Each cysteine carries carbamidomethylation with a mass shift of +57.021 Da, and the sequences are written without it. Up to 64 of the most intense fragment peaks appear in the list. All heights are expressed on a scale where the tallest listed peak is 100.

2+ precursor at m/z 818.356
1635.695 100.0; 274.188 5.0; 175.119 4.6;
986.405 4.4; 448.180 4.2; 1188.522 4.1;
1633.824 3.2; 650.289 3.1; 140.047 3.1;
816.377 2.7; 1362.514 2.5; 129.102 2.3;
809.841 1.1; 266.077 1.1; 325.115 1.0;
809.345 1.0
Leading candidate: CMRPPQTDCSEVR [fairly confident]
Molecular formula: C63H106N22O23S3; Calculated mass: 1634.6963 Da; Share of listed intensity explained: 91%; Cleavages seen: 4 of 12; Protein: Kazal-like domain-containing protein (NEMVEDRAFT_v1g205537, A7S1Y8); Location: 351-363; Species: Nematostella vectensis; Measured neutral mass: 1634.697 Da; Residues whose order the peaks leave open: C1-R3, P4-D8, C9-E11
Fragment annotation: parent at 1635.695, y2 at 274.188, y1 at 175.119, b8 at 986.405, b3 at 448.180, y10 at 1188.522, y5 at 650.289, b11 at 1362.514, parent-NH3^2 at 809.841, parent-H2O^2 at 809.345

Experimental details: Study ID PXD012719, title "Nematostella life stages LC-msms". The biological source of the sample is Nematostella vectensis. Digestion enzyme: trypsin. For these measurements the instrument was Q Exactive. Where isotope peaks gave a fragment's charge, it was converted to its singly charged m/z.